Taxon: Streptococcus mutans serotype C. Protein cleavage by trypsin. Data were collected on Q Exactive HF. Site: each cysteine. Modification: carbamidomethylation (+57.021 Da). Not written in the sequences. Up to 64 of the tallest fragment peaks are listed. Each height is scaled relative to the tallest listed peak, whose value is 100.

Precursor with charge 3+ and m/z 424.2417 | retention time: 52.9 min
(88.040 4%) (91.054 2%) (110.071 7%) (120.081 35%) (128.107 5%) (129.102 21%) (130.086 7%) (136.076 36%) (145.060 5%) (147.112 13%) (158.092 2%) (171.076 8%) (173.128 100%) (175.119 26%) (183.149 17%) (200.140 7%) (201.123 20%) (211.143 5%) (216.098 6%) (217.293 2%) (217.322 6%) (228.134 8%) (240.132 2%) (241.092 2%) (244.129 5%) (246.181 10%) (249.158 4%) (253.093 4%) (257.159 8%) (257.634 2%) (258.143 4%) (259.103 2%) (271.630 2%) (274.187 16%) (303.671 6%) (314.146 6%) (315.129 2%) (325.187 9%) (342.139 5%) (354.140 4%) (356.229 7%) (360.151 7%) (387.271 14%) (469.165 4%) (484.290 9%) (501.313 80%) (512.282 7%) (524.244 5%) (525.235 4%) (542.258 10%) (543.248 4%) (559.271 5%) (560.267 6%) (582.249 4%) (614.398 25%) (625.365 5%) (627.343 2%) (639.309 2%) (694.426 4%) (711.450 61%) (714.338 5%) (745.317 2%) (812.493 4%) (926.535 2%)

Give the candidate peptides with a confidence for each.
1) SLGSNTPINIVR (confident)

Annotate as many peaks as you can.
145.060 [int(GS)]; 158.092 [y1-17]; 173.128 [a2]; 175.119 [y1]; 183.149 [int(PI-28)]; 200.140 [int(IN-28)]; 201.123 [b2]; 211.143 [int(PI)]; 216.098 [int(NT)]; 228.134 [int(IN)]; 240.132 [b3-18]; 241.092 [int(GSN-18)]; 257.159 [y2-17]; 258.143 [b3]; 259.103 [int(GSN)]; 274.187 [y2]; 325.187 [int(PIN)]; 356.229 [y6^2]; 360.151 [int(GSNT)]; 387.271 [y3]; 484.290 [y4-17]; 501.313 [y4]; 542.258 [b6-18]; 560.267 [b6]; 614.398 [y5]; 639.309 [b7-18]; 694.426 [y6-17]; 711.450 [y6]; 812.493 [y7]; 926.535 [y8]

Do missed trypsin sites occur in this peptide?
No site was missed.

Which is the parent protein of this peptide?
Small ribosomal subunit protein uS5 (rpsE, P59125), residues 126 to 137.